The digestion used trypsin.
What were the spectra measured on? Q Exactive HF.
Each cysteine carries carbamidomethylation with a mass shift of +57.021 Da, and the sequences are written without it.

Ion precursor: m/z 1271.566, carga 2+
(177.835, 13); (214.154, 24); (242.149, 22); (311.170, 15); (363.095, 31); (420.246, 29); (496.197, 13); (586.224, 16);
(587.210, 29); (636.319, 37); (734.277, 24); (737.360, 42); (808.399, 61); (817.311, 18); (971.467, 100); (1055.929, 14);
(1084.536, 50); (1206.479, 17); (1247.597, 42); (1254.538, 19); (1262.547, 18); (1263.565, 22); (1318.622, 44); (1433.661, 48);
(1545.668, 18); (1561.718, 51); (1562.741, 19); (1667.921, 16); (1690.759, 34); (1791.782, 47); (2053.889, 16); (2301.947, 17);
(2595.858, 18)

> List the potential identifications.
QISCDFTEQDAYIYATSESSVK, confident, 99%

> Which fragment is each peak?
y9: 971.467
y8: 808.399
y14: 1561.718
y10: 1084.536
y13: 1433.661
y16: 1791.782
y12: 1318.622
y7: 737.360
y11: 1247.597
y6: 636.319
y15: 1690.759
internal SCD: 363.095
y4: 420.246
b5-NH3: 587.210
a2: 214.154
b6-NH3: 734.277
b2: 242.149
precursor-H2O 2+: 1262.547
b10-H2O: 1206.479
b5-H2O: 586.224
y18: 2053.889
b3-H2O: 311.170

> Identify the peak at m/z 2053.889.
The signal at m/z 2053.889 is annotated y18: the last 18 residues (DFTEQDAYIYATSESSVK), charge 1+.